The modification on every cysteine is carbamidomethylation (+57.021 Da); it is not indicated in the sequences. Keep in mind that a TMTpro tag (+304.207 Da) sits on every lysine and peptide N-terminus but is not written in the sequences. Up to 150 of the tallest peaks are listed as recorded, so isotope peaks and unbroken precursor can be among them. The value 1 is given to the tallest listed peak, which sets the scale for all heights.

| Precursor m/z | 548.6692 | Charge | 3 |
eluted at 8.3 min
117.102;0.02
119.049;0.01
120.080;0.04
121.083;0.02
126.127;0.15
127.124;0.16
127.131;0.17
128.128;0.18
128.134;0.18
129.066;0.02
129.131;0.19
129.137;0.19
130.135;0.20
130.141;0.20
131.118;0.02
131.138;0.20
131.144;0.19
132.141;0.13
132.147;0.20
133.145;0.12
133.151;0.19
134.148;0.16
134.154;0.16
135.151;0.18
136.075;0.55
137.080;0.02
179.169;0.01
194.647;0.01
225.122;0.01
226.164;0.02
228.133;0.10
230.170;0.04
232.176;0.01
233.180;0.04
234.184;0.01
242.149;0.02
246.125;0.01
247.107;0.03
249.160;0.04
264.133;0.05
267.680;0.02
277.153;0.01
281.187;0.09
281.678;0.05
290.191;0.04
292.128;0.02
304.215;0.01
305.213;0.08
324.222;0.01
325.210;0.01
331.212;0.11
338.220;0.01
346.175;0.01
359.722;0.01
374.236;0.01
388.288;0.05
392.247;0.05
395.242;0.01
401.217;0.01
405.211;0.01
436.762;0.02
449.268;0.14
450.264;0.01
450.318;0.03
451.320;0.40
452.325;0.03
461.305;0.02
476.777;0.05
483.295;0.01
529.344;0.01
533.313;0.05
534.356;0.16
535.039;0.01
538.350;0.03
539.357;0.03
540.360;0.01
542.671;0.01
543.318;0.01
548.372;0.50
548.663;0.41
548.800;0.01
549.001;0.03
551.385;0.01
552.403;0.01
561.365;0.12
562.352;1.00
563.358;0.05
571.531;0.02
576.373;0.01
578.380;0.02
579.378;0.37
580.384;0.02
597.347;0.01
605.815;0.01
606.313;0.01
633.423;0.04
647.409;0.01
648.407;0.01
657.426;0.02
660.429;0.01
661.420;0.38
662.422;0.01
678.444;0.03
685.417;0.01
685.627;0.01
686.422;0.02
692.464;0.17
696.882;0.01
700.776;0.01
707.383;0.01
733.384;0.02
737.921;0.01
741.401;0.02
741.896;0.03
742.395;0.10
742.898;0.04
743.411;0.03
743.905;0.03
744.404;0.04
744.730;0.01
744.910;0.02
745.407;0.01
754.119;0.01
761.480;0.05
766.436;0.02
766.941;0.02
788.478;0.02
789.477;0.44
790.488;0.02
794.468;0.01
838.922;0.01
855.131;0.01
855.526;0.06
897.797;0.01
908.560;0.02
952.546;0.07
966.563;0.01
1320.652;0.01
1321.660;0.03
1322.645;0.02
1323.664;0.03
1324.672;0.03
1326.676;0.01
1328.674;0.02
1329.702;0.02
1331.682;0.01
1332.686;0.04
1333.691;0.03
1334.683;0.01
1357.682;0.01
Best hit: SGIVQYLQK, near certain
Elemental formula: C63[13C]14H128N14[15N]4O20; Share of listed intensity explained: 73%; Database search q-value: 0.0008; Protein match: Endoplasmic reticulum aminopeptidase 1 (ERAP1, Q9NZ08); Neutral mass: 1642.986 Da; Order not fixed by the main ion series: none
Fragment annotation: y1 at 451.32; y1²⁺ at 226.16; y2 at 579.38; y2²⁺ at 290.19; y3 at 692.46; y4 at 855.53; b1 at 392.25; b2 at 449.27; b3 at 562.35; b4 at 661.42; b5 at 789.48; b6 at 952.55; y2-H2O at 561.37; y2-NH3²⁺ at 281.68; y3-NH3²⁺ at 338.22; y5-NH3 at 966.56; y6-NH3²⁺ at 533.31; a3 at 534.36; a4 at 633.42; a5 at 761.48; precursor-H2O³⁺ at 542.67; VQ internal at 228.13; LQ internal at 242.15; YL-CO internal at 249.16; QY-CO internal at 264.13; YL internal at 277.15; QY internal at 292.13; QYL internal at 405.21; imm Y at 136.08; intact tag at 305.21; reporter ion at 126.13; reporter ion at 127.12; reporter ion at 127.13; reporter ion at 128.13; reporter ion at 128.13; reporter ion at 129.13; reporter ion at 129.14; reporter ion at 130.14; reporter ion at 130.14; reporter ion at 131.14; reporter ion at 131.14; reporter ion at 132.14; reporter ion at 132.15; reporter ion at 133.15; reporter ion at 133.15; reporter ion at 134.15; reporter ion at 134.15; reporter ion at 135.15; imm Y+i at 137.08; y1+i at 452.33; b3+i at 563.36; y2+i at 580.38; b4+i at 662.42

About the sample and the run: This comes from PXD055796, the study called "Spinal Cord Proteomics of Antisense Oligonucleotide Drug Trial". Organism of origin: Homo sapiens. Conditions of this sample: run type: fraction series; material: spinal cord tissue; extract: high-pH reversed-phase peptide fraction; fraction: 24. The protease used was trypsin. Instrument and fragmentation method: Orbitrap Astral, HCD.